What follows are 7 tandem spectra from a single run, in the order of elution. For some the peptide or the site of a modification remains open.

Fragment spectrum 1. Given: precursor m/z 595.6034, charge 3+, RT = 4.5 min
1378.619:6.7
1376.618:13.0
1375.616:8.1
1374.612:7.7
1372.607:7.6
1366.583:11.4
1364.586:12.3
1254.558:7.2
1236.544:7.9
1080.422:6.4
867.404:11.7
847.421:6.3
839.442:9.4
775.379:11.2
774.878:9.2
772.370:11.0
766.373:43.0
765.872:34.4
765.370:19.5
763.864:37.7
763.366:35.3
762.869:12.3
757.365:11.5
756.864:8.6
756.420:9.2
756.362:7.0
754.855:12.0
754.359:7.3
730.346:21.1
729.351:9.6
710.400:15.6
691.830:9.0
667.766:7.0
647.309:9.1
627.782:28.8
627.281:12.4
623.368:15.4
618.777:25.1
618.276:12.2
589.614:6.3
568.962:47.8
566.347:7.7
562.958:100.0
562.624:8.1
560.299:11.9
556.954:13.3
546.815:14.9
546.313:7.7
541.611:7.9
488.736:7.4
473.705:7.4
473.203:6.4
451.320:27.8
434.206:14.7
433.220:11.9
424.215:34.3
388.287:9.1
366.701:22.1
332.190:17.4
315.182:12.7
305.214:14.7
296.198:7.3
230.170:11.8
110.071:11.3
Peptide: [TMTpro]-ADS[Phospho]PVHM[Oxidation]EQQSR
Chance of being right: 90%
Also possible: none in contention
Annotation: H immonium (110.07); tag ion (305.21); b3-H3PO4 (560.30); y5 (647.31); y6-CH4SO (730.35); b5-H3PO4 (756.42); b11-H3PO4^2+ (756.86); b11-H3PO4^2+ 13C (757.37); y7-CH4SO (867.40)

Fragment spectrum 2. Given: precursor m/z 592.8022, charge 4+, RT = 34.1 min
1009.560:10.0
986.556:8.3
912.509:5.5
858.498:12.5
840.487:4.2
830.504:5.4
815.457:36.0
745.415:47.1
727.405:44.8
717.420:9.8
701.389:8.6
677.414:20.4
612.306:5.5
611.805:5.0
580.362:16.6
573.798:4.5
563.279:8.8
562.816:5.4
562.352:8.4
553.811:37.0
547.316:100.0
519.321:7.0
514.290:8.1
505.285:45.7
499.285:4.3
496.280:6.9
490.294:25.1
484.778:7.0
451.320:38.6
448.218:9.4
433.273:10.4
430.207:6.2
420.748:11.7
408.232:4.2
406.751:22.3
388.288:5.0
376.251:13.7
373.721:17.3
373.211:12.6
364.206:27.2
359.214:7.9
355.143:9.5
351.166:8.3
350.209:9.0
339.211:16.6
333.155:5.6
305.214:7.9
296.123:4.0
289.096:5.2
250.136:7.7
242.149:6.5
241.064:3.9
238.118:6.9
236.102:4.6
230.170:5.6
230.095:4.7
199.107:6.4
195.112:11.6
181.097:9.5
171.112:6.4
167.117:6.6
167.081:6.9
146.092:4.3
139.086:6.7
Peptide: [TMTpro]-AGGGPTLQC[Carbamidomethyl]PPPSS[Phospho]PEK[TMTpro]
Chance of being right: 98%
Also possible: none in contention
Annotation: internal PP-CO (167.12); internal PT-CO (171.11); internal PT-H2O (181.10); internal PP (195.11); internal PT (199.11); internal LQ (242.15); internal QC[Carbamidomethyl] (289.10); tag ion (305.21); y3^2+ (339.21); internal C[Carbamidomethyl]PP (355.14); y4-H3PO4^2+ (373.72); b1 (376.25); b2 (433.27); y1 (451.32); b3 (490.29); y7-H3PO4^2+ (514.29); a4 (519.32); b4 (547.32); y2-H2O (562.35); y8-H3PO4^2+ (562.82); y7^2+ (563.28); y2 (580.36); y8^2+ (611.81); y8^2+ 13C (612.31); y3 (677.41); a6 (717.42); b6-H2O (727.41); b6 (745.42); a7 (830.50); b7-H2O (840.49); b7 (858.50); b8 (986.56)

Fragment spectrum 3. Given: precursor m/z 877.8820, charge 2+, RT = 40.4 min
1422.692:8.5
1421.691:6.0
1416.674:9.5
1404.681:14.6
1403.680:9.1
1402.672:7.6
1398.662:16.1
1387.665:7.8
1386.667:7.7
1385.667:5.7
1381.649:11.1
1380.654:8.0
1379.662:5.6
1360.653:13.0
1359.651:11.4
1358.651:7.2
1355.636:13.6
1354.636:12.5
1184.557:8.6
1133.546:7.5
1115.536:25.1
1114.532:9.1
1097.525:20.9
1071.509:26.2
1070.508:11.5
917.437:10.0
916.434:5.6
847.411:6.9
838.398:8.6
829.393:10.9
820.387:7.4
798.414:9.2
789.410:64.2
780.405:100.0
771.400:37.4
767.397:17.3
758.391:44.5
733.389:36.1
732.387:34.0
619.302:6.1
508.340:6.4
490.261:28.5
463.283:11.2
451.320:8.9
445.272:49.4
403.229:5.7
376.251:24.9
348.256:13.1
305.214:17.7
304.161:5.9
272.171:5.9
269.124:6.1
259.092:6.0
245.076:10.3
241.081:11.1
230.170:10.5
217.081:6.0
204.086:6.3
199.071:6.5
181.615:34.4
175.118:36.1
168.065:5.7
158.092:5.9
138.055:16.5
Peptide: [TMTpro]-AS[Phospho]PTS[Phospho]DIESVER
Chance of being right: 85%
Also possible: [TMTpro]-AS[Phospho]PT[Phospho]SDIESVER [10%]
Same sequence; the site is what is uncertain.
Annotation under the best match: y1-NH3 (158.09); y1 (175.12); y2 (304.16); tag ion (305.21); a1 (348.26); b1 (376.25); y3 (403.23); b2-H3PO4 (445.27); y4 (490.26); y5 (619.30); y6 (732.39); y7 (847.41); y8-H3PO4 (916.43); y10-H3PO4 (1114.53)

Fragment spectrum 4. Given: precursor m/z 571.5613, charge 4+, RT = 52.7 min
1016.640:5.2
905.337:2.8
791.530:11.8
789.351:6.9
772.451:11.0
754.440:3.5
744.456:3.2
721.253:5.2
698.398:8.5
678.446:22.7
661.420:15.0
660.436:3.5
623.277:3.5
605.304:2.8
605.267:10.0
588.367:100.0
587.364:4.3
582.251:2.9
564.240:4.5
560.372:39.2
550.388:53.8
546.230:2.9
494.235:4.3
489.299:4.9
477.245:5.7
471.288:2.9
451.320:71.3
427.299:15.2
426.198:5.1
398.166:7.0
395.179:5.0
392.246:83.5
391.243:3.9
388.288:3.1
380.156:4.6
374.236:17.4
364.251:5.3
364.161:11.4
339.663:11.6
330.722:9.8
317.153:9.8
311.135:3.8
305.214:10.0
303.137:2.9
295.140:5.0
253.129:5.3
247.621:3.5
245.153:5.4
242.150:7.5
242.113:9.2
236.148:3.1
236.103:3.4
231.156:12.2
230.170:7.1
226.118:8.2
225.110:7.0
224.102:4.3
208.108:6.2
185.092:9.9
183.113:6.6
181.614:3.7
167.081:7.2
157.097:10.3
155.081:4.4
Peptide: [TMTpro]-SPVPSPGSSS[Phospho]PQLQVK[TMTpro]
Chance of being right: 60%
Also possible: [TMTpro]-SPVPSPGS[Phospho]SSPQLQVK[TMTpro] [20%]; [TMTpro]-SPVPSPGSS[Phospho]SPQLQVK[TMTpro] [15%]; [TMTpro]-SPVPS[Phospho]PGSSSPQLQVK[TMTpro] [5%]
Same sequence; the site is what is uncertain.
Annotation under the best match: internal PG (155.08); internal PS-CO (157.10); internal PS-H2O (167.08); internal PS (185.09); internal SPG-H2O (224.10); internal PQ (226.12); internal SPG (242.11); internal QL (242.15); tag ion (305.21); a1 (364.25); b1 (392.25); internal PSPGS (426.20); y1 (451.32); b2-H2O (471.29); b2 (489.30); y2 (550.39); a3 (560.37); b3 (588.37); y3-H2O (660.44); y3-NH3 (661.42); y3 (678.45); a5 (744.46); b5-H2O (754.44); b5 (772.45); y4 (791.53); y6 (1016.64)

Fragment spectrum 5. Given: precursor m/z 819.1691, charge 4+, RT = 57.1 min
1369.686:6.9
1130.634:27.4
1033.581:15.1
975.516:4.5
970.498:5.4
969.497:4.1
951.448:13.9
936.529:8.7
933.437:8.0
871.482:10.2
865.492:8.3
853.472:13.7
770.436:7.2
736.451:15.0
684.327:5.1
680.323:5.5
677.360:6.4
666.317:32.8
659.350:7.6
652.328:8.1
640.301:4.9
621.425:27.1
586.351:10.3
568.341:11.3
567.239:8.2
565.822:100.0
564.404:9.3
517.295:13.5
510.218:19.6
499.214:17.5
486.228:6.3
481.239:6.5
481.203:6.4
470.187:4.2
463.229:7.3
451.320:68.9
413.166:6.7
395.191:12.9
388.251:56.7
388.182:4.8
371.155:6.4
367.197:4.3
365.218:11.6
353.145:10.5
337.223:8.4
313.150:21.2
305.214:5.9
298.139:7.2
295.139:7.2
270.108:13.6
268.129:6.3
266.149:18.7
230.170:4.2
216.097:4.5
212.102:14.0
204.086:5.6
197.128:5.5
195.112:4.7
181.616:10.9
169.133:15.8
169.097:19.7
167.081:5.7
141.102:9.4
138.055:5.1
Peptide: [TMTpro]-T[Phospho]PTPSTPGDTQPNTPAPVPPAEDGIK[TMTpro]
Chance of being right: 99%
Also possible: none in contention
Annotation: internal PA-CO (141.10); internal PA (169.10); internal PV-CO (169.13); internal PP (195.11); internal PV (197.13); internal PN (212.10); internal NT (216.10); internal PAP (266.15); internal PGD (270.11); internal PNT-H2O (295.14); internal PAE (298.14); tag ion (305.21); internal PNT (313.15); internal PAPV (365.22); internal TPAP (367.20); internal TPGD (371.16); internal PPAE (395.19); internal PAED (413.17); y1 (451.32); internal PAEDG (470.19); internal PNTPA (481.24); b1 (486.23); internal PGDTQ (499.21); internal PPAED (510.22); y7^2+ (517.30); y2 (564.40); y8^2+ (565.82); internal PPAEDG (567.24); b3-H3PO4 (586.35); y3 (621.43); b3-H2O (666.32); b3 (684.33); y4 (736.45); b5-H3PO4 (770.44); y5 (865.49); b6-H3PO4 (871.48); y6 (936.53); b6-H2O (951.45); y7 (1033.58); y8 (1130.63); b11-H3PO4 (1369.69)

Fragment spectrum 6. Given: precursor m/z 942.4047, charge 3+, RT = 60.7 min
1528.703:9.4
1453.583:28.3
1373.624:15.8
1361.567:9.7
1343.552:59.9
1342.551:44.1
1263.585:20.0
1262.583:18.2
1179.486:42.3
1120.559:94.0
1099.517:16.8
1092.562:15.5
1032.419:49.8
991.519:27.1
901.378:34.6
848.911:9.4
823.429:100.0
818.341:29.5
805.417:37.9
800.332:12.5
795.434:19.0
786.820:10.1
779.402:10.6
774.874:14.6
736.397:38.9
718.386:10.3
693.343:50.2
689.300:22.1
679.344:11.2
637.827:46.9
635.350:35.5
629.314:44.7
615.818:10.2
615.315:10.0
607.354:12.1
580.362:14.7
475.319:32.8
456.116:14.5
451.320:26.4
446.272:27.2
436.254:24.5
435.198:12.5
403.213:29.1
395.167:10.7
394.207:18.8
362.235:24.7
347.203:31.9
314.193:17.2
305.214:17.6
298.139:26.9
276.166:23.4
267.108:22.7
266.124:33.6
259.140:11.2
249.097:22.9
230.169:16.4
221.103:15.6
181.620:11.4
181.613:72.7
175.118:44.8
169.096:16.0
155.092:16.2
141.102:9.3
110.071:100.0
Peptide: [TMTpro]-GLC[Carbamidomethyl]TSPAEHQYFMT[Phospho]EY[Phospho]VATR
Chance of being right: 99%
Also possible: none in contention
Annotation: H immonium (110.07); internal PA-CO (141.10); internal PA (169.10); y1 (175.12); internal EH-H2O (249.10); y2-NH3 (259.14); internal HQ (266.12); internal EH (267.11); y2 (276.17); internal PAE (298.14); tag ion (305.21); y3 (347.20); b1 (362.24); internal EHQ (395.17); internal PAEH (435.20); y4 (446.27); b2 (475.32); a3 (607.35); b9^2+ (629.31); b3 (635.35); y5 (689.30); b10^2+ (693.34); b4-H2O (718.39); b4 (736.40); b11^2+ (774.87); a5 (795.43); y6-H2O (800.33); b5-H2O (805.42); y6 (818.34); b5 (823.43); y7-H3PO4 (901.38); b7 (991.52); y8-H3PO4 (1032.42); a8 (1092.56); b8 (1120.56); y9-H3PO4 (1179.49); y10-H3PO4 (1342.55); y10-H3PO4 13C (1343.55)

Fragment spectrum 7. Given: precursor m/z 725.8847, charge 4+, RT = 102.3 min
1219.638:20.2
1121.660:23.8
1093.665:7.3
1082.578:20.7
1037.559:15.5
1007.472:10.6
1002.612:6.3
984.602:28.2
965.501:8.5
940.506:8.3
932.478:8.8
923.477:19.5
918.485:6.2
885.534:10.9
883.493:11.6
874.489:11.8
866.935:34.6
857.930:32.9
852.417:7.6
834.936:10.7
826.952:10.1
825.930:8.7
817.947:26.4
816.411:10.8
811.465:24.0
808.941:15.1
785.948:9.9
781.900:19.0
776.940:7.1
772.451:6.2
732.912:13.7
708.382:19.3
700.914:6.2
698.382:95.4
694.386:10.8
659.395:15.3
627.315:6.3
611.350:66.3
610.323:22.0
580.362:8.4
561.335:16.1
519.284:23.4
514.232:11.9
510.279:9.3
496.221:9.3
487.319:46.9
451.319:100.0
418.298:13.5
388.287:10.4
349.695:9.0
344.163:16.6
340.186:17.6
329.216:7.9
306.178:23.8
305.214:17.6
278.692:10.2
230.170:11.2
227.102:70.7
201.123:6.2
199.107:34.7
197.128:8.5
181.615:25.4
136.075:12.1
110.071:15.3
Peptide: [TMTpro]-LS[Phospho]PTSLVHPVM[Oxidation]STLPELSC[Carbamidomethyl]K[TMTpro]
Chance of being right: 98%
Also possible: none in contention
Annotation: H immonium (110.07); internal PV (197.13); internal PT (199.11); internal SL (201.12); internal PE (227.10); tag ion (305.21); y2^2+ (306.18); internal LPE (340.19); internal PVM[Oxidation] (344.16); y3^2+ (349.70); b1 (418.30); y1 (451.32); b2-H3PO4 (487.32); y6-H2O^2+ (510.28); y6^2+ (519.28); b8-H3PO4^2+ (561.34); b8^2+ (610.32); y2 (611.35); b10-H3PO4^2+ (659.40); y3 (698.38); b10^2+ (708.38); b11-H3PO4^2+ (732.91); b5-H3PO4 (772.45); b11^2+ (781.90); y4 (811.47); b12-H2O^2+ (816.41); b13-H3PO4^2+ (826.95); b5-H2O (852.42); b13-H2O^2+ (866.94); b14-H3PO4^2+ (883.49); b6-H3PO4 (885.53); y5-NH3 (923.48); b14^2+ (932.48); y5 (940.51); b6-H2O (965.50); b7-H3PO4 (984.60); y6 (1037.56); b7 (1082.58); b8-H3PO4 (1121.66); b8 (1219.64)

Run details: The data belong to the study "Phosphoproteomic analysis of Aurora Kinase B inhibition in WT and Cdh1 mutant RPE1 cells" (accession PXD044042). The sample material stems from Homo sapiens. Conditions of this sample: strain: RPE1; material: cells; tmt mix: wild type and Cdh1 mutant, barasertib and untreated. The proteins were cleaved with trypsin. Acquisition details: instrument Orbitrap Eclipse, fragmentation HCD.